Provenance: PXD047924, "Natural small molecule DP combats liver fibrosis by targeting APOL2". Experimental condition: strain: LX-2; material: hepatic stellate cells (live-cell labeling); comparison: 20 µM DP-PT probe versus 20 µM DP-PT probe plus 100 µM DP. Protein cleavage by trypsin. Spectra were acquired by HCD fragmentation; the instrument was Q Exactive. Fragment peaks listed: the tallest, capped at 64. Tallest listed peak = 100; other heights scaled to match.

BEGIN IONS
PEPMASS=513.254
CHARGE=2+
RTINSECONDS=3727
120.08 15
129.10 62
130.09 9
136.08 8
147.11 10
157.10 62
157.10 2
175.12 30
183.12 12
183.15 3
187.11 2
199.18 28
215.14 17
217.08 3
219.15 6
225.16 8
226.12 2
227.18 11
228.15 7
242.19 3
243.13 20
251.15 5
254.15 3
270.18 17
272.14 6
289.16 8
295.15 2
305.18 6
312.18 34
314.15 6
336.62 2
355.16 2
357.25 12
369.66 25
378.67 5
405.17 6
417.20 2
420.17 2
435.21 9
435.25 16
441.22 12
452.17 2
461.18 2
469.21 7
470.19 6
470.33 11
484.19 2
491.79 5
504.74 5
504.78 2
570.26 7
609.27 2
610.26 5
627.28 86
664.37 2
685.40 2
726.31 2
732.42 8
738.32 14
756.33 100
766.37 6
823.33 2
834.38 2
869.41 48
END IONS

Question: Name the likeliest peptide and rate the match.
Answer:
#1 (+43.01)-LLEGEEHR	90%

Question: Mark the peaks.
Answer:
  129.10 a1
  157.10 b1
  175.12 y1
  215.14 internal LE-CO
  242.19 a2
  243.13 internal LE
  270.18 b2
  295.15 y2-NH3
  312.18 y2
  314.15 y5++
  369.66 y6-H2O++
  378.67 y6++
  435.21 y7++
  441.22 y3
  504.74 p-NH3++
  570.26 y4
  609.27 y5-H2O
  610.26 y5-NH3
  627.28 y5
  738.32 y6-H2O
  756.33 y6
  869.41 y7

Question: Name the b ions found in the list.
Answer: b1 and b2.